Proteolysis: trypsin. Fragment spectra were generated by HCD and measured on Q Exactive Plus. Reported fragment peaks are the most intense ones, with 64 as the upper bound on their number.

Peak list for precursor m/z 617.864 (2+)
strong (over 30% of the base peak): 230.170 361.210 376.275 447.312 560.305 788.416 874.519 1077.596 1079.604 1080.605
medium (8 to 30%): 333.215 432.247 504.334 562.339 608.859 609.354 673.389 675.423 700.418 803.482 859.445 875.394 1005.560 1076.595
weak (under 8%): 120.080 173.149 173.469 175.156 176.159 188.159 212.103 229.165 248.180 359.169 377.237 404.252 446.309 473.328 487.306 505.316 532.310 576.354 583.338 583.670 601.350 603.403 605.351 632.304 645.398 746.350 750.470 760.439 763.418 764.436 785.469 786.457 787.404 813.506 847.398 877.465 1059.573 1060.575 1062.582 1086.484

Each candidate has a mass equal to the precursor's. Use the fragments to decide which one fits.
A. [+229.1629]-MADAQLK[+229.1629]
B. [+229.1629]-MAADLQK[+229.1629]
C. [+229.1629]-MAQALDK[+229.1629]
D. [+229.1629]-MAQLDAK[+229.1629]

D fits best. Matched b and y ions per candidate: 6 for A, 7 for B, 8 for C and 12 for D.

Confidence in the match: firm, 99%
Ions assigned:
whole tag: 230.170
a1: 333.215
b1: 361.210
y1: 376.275
a2: 404.252
b2: 432.247
y2: 447.312
a3: 532.310
b3: 560.305
y3: 562.339
precursor-H2O++: 608.859
precursor-NH3++: 609.354
a4: 645.398
b4: 673.389
y4: 675.423
y5-H2O: 785.469
y5-NH3: 786.457
b5: 788.416
y5: 803.482
b6: 859.445
y6: 874.519
Likely co-fragmented peptide: [+229.1629]-AAGATVIATTSTAEK[+229.1629]/3 at m/z 617.36, with y2 505.316, y3 576.354, b5 601.350, b6 700.418, y5 764.436, b7 813.506